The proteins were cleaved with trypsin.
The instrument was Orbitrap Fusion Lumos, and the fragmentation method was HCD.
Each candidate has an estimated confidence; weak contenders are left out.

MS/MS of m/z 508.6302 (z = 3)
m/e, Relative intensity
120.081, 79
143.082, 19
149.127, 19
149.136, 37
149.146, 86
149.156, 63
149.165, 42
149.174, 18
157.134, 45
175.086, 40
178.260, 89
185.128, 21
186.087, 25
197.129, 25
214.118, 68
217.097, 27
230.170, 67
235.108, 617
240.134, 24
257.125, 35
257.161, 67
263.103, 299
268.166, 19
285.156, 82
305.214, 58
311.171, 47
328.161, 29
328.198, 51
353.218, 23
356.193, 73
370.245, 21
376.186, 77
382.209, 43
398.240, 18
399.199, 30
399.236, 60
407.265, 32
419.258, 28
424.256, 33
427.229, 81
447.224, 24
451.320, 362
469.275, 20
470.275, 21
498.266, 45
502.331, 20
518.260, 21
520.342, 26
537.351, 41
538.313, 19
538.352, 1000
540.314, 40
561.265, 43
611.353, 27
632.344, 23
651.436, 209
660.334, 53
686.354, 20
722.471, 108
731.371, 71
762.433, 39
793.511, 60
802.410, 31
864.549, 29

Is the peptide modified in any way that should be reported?
Yes, the following: a TMTpro tag on K13.

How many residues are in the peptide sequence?
Number of residues: 13.

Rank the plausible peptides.
1. DFLAGGVAAAISK[TMTpro] 99%

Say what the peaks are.
120.081 [immonium F], 143.082 [internal-AA], 157.134 [internal-LA-CO], 185.128 [internal-LA], 186.087 [internal-AGG], 214.118 [internal-GGV], 235.108 [a2], 263.103 [b2], 285.156 [internal-AGGV], 305.214 [cleaved tag], 376.186 [b3], 447.224 [b4], 451.320 [y1], 520.342 [y2-H2O], 538.352 [y2], 561.265 [b6], 632.344 [a7], 651.436 [y3], 660.334 [b7], 722.471 [y4], 731.371 [b8], 793.511 [y5], 802.410 [b9], 864.549 [y6]

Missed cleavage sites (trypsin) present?
There are none.

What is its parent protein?
ADP/ATP translocase 2 (Slc25a5, P51881), residues 11 to 23.

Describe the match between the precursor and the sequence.
theoretical_mz=508.6299; error=+0.5 ppm.

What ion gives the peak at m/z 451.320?
The ion y1 gives the peak at m/z 451.320; it corresponds to the last residue (K), charge 1+.